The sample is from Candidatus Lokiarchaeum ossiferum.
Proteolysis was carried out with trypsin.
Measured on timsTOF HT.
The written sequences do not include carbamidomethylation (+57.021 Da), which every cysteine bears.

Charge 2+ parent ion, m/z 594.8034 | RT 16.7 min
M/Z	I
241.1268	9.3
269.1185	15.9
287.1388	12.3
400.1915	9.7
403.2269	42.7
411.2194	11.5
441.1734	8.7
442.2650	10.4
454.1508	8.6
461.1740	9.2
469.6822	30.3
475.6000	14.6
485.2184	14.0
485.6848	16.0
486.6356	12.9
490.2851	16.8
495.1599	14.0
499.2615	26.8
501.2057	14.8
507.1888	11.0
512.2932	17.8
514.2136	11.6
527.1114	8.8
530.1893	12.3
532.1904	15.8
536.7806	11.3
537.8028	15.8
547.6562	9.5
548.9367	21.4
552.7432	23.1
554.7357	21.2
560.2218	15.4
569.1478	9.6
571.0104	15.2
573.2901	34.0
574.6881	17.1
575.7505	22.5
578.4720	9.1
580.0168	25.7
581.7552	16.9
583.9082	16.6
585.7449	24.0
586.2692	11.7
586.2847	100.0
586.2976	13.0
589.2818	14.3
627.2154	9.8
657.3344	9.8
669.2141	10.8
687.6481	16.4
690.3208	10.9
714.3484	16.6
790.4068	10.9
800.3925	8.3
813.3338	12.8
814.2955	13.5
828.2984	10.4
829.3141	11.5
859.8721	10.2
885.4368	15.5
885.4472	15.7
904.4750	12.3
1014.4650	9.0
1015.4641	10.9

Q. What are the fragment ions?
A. 403.23 is y3, 400.19 is b3, 499.26 is b4, 657.33 is b6, 885.45 is b8, 1014.47 is b9, 287.14 is y2-17, 1015.46 is y9-17, 586.28 is precursor-17^2+

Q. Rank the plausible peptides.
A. RENVTGEVER 0.99

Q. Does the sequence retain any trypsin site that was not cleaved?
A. Yes: after R1 (1 in all).

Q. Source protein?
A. VCP-like ATPase (NEF87_004010, A0ABY6HW16), residues 303 to 312.